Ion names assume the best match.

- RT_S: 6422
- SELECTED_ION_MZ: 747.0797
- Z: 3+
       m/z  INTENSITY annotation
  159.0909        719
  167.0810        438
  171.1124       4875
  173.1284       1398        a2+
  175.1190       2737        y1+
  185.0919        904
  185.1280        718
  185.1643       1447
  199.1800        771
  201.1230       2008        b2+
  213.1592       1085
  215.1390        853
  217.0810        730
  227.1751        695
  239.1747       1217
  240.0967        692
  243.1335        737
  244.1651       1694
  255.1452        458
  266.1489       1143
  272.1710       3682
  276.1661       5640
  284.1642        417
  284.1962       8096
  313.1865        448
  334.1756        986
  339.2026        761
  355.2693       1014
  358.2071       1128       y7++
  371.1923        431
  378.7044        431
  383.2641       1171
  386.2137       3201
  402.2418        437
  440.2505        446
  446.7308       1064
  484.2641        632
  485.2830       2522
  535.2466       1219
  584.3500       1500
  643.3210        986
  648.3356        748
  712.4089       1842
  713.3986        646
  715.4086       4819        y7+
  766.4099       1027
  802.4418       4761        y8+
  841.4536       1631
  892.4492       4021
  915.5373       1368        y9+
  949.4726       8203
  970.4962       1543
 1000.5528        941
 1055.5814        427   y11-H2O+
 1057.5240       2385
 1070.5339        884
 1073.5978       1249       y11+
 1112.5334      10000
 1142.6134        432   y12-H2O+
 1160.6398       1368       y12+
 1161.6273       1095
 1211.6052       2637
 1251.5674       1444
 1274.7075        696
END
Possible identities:
  VTPSVSGPLQLSGTLSPTATGLR	90%
PTMs: none; Formula: C97H167N27O33; Theoretical neutral mass: 2238.2220 Da; Precursor error: -2.1 ppm; Explained intensity: 19%; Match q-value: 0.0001; Organism: Ruegeria pomeroyi; Observed mass: 2238.217 Da; Order taken from the database: V1-T2, P3-L11, G13-T14, P17-L22
Apparently also in the isolation window: AVLVYGPFLSGDTR [z=2] - b2+ 171.1124, y2+ 276.1661, b3+ 284.1962, b4+ 383.2641, y5+ 535.2466, y6+ 648.3356, y8+ 892.4492, y9+ 949.4726, y10+ 1112.5334, y11+ 1211.6052

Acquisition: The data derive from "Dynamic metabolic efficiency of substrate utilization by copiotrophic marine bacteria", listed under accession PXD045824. The study covers Alteromonas macleodii and Ruegeria pomeroyi DSS-3. Recorded for this sample: strain: DSS-3; material: cells; medium: acetate. The protease here was trypsin. Instrument for these spectra: Orbitrap Fusion.